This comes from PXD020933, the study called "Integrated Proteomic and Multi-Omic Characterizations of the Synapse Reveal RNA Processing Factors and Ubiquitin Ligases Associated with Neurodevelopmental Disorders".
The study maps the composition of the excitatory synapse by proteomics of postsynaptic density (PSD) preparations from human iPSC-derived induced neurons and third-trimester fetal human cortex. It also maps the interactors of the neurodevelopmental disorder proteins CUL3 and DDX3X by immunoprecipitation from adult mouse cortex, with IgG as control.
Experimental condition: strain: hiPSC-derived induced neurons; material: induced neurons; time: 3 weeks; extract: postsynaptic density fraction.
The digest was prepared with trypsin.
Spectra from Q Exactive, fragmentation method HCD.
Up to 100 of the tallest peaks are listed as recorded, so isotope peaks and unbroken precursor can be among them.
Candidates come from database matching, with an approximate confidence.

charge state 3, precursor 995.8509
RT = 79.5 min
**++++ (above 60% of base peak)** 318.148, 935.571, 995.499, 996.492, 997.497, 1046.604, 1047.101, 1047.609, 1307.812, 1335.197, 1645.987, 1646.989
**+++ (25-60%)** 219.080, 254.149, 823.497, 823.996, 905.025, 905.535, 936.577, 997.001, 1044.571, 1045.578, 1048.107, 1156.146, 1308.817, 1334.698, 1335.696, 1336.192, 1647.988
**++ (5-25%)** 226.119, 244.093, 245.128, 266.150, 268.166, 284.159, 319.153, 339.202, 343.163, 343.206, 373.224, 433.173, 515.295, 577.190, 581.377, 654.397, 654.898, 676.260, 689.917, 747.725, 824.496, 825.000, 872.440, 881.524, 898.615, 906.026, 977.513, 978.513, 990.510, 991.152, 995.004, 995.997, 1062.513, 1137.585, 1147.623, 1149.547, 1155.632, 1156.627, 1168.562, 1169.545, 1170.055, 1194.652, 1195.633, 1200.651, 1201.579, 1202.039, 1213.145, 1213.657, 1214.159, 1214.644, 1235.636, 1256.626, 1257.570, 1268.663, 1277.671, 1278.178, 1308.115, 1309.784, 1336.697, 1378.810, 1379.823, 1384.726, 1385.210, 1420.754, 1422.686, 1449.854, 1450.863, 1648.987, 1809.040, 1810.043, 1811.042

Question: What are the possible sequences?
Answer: M[+15.9949]AVDQDW[+31.9898]PSVYPVAAPFKPSAVPLPVR - strong, 90%

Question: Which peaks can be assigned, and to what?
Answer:
ion	m/z
y5	581.377
y9	935.571
y12^2 +PFK	654.397
y13 +A	1378.810
y13^2	689.917
y14 +A	1449.854
y16 +PV	1645.987
y16^2	823.497
y17 +Y	1809.040
y17^2	905.025
y20^2 +PSV	1046.604
y21^2 +W[+31.9898]	1155.632
y22^2 +D	1213.145
y24^2 +DQ	1334.698
b2 +M[+15.9949]A	219.080
b3 +V	318.148
b4 +D	433.173
b6 +QD	676.260
y23-17^2	1268.663
b3-64	254.149
int DQ	244.093
int PF	245.128
int PSV-18	266.150
int PVA	268.166
int PSV	284.159
int PVAA	339.202
int VDQ	343.163
int PFK	373.224
int DQDW[+31.9898]	577.190
b3+i	319.153
y12^2+i	654.898
y16^2+i	823.996
y16^2+2i	824.496
y16^2+3i	825.000
y17^2+i	905.535
y9+i	936.577
y20^2+i	1047.101
y20^2+2i	1047.609
y20^2+3i	1048.107
y24^2+i	1335.197
y24^2+2i	1335.696
y24^2+3i	1336.192
y13+i	1379.823
y14+i	1450.863
y16+i	1646.989
y16+2i	1647.988
y16+3i	1648.987
y17+i	1810.043
y17+2i	1811.042

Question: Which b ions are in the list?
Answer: b2, b3, b4 and b6.

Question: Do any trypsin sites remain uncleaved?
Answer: Missed sites: 0.

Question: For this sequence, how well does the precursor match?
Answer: The calculated m/z comes out at 995.8441, for an error of +6.8 ppm.

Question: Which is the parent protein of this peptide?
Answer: Small ribosomal subunit protein mS35 (MRPS35, P82673, Homo sapiens), residues 60 to 86.